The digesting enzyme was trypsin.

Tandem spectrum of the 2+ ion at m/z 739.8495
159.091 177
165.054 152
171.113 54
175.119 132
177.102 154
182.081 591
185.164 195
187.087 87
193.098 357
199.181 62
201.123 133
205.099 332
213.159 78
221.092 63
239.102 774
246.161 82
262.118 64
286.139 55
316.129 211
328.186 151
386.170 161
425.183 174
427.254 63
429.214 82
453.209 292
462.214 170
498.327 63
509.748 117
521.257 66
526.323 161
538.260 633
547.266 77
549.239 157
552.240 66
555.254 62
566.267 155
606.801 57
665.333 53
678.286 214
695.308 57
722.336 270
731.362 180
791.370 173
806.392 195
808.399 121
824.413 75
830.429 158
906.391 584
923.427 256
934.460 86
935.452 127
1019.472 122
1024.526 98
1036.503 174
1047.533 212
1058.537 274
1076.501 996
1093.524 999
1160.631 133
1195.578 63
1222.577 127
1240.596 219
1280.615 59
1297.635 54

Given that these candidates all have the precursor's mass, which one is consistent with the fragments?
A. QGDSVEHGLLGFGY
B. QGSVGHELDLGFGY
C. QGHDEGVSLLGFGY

Candidate B: QGSVGHELDLGFGY. b and y ions with a match: 10 for A, 12 for B and 10 for C.

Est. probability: 99%
What each peak is:
171.113	internal LG
182.081	y1
221.092	y2-H2O
239.102	y2
262.118	internal GFG
286.139	internal DLG
386.170	y3
425.183	y4-H2O
453.209	b9-H2O++
462.214	b9++
509.748	b10-H2O++
538.260	b11-H2O++
547.266	b11++
549.239	b6-NH3
566.267	b6
678.286	b7-NH3
695.308	b7
791.370	b8-NH3
808.399	b8
906.391	b9-NH3
923.427	b9
1019.472	b10-NH3
1036.503	b10
1076.501	b11-NH3
1093.524	b11
1222.577	b12-H2O
1240.596	b12